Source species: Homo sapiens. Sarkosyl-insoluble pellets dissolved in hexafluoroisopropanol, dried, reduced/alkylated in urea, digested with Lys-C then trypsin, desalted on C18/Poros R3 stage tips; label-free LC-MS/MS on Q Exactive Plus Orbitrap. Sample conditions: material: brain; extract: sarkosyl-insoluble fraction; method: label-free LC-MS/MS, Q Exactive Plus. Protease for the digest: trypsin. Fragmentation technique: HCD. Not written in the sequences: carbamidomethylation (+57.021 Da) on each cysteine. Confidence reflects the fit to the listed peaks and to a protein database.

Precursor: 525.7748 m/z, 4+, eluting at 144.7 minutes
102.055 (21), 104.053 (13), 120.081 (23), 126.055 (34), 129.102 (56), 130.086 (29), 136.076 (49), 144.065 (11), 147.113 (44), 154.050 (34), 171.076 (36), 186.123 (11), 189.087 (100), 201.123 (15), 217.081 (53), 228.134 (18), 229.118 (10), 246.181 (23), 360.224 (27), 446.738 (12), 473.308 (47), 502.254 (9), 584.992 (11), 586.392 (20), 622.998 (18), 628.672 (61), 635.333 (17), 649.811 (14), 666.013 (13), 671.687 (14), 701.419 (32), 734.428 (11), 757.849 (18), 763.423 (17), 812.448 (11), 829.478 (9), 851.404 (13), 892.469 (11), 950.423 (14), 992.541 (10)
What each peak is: y1 +K = 147.113, y2 +V = 246.181, y3 +N = 360.224, y4 +L = 473.308, y5 +L = 586.392, y6 +D = 701.419, y7 +Q = 829.478, y8 +Y = 992.541, y14+++ = 584.992, y15+++ +M = 628.672, y16+++ +E = 671.687, b2 +SE = 217.081, b7 = 851.404, b12++ = 757.849, y1-H2O = 129.102, y1-NH3 = 130.086, y7-NH3 = 812.448, a2 = 189.087, internal DL-CO = 201.123, internal LN = 228.134, internal DL = 229.118, immonium E = 102.055, immonium M = 104.053, immonium Y = 136.076
Call: SEMARYLKEYQDLLNVK
Reliability: 0.99
Modified residues: none
Molecular formula: C93H150N24O29S
Share of listed intensity explained: 71%
Bonds covered: 12 of 16